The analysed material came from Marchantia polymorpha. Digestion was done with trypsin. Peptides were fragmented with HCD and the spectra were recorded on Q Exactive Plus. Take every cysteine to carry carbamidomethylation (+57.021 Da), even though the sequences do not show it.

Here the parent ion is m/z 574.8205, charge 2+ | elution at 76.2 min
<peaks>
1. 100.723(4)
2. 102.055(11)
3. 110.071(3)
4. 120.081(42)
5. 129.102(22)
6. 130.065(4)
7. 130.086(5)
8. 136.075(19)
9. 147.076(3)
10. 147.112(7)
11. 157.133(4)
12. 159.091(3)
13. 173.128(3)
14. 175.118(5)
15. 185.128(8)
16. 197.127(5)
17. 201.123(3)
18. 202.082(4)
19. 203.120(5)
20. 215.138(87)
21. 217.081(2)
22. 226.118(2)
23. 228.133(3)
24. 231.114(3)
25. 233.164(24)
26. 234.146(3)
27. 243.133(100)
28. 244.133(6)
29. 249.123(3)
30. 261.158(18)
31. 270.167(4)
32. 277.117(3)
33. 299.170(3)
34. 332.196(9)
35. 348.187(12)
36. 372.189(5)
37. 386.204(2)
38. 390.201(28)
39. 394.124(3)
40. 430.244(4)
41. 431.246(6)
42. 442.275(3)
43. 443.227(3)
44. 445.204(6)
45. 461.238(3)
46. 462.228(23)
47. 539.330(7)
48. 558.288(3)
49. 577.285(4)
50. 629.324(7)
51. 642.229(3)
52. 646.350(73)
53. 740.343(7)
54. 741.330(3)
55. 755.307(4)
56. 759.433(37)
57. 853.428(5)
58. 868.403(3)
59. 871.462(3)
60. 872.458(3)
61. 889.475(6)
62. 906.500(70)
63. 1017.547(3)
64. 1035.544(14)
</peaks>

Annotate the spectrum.
147.112 y1 +K, 261.158 y2 +N, 348.187 y3 +S, 462.228 y4 +N, 646.350 y6 +AL, 759.433 y7 +L, 906.500 y8 +F, 1035.544 y9 +E, 243.133 b2 +LE, 390.201 b3 +F, 129.102 y1-H2O, 130.086 y1-NH3, 445.204 y4-NH3, 558.288 y5-NH3, 629.324 y6-NH3, 889.475 y8-NH3, 372.189 b3-H2O, 215.138 a2, 157.133 int. LA-CO, 185.128 int. LA, 202.082 int. NS, 228.133 int. LN, 249.123 int. EF-CO, 277.117 int. EF, 299.170 int. ALN, 332.196 int. FLA, 386.204 int. ALNS, 461.238 int. EFLA, 102.055 E immonium, 120.081 F immonium

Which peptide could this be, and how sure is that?
LEFLALNSNK, 99%
Probable second peptide in the scan: DNGM[+15.9949]HALIIYDDLSK/3 at m/z 574.28, with 234.146 y2, 642.229 b6, 740.343 y6, 755.307 b7, 853.428 y7